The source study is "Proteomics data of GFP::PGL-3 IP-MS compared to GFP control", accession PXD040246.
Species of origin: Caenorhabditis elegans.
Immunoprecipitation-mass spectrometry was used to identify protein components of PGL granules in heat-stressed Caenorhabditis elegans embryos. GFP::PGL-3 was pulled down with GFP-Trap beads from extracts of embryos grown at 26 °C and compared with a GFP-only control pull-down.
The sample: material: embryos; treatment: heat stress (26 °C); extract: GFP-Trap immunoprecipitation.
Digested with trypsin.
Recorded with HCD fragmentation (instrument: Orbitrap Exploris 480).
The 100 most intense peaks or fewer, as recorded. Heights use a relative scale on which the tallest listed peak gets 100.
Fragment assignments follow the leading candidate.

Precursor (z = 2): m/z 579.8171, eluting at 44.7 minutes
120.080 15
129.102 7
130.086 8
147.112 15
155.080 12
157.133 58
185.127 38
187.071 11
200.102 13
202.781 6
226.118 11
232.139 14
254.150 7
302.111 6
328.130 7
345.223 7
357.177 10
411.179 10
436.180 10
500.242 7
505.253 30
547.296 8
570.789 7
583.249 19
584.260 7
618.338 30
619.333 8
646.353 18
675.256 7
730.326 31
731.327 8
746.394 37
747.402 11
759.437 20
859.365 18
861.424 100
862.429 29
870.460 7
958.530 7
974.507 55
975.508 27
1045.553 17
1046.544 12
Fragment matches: [(157.13, "a2"), (185.13, "b2"), (232.14, "y2"), (345.22, "y3"), (357.18, "IDQ internal"), (505.25, "y4"), (618.34, "y5"), (746.39, "y6"), (747.40, "y6 iso1"), (861.42, "y7"), (862.43, "y7 iso1"), (974.51, "y8"), (975.51, "y8 iso1"), (1045.55, "y9")]
Candidates, best first:
1) LAIDQLC[Carbamidomethyl]LGR - 0.99
Monoisotopic mass: 1157.6227 Da
Precursor error: -2.6 ppm
Intensity explained: 59%
Bond coverage: 8 of 9
Protein's organism: Caenorhabditis elegans
Observed mass: 1157.620 Da
Residues the ladder does not order: G9-R10